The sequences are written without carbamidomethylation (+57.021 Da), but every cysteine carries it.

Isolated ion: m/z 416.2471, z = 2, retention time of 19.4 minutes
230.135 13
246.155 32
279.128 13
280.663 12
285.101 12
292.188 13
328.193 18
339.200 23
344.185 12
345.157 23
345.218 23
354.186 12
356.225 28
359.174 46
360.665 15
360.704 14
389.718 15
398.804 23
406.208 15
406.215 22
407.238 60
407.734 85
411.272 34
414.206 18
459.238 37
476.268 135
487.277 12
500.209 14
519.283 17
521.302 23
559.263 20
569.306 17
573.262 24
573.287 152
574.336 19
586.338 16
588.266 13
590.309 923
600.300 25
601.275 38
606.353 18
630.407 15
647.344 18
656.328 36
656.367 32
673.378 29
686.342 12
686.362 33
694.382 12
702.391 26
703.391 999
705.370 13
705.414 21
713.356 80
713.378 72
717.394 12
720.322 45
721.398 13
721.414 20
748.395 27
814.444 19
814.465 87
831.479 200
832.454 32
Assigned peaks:
246.16	y(2)
476.27	y(4)
590.31	y(5)
703.39	y(6)
356.23	b(3)
487.28	b(4)
586.34	b(5)
328.19	y(3)-NH3
459.24	y(4)-NH3
573.29	y(5)-NH3
686.36	y(6)-NH3
339.20	b(3)-NH3
569.31	b(5)-NH3
407.24	parent-H2O²⁺
407.73	parent-NH3²⁺
345.16	NMV internal
359.17	LNM internal
Call: KLNMVAR
P(correct): 98%
Modifications: none
Mass error: +0.0 ppm
Matched intensity: 67%
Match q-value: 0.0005
Neutral mass: 830.480 Da
Order taken from the database: A6-R7

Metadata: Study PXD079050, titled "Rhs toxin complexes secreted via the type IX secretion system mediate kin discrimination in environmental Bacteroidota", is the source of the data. Taxon: Chryseobacterium nematophagum. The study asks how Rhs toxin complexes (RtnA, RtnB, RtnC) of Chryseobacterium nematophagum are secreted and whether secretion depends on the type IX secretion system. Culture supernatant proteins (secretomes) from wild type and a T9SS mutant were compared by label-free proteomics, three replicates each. Sample details: material: culture supernatant (secreted proteins); time: overnight culture; extract: TCA precipitation. Protease for the digest: trypsin. Spectra from timsTOF HT.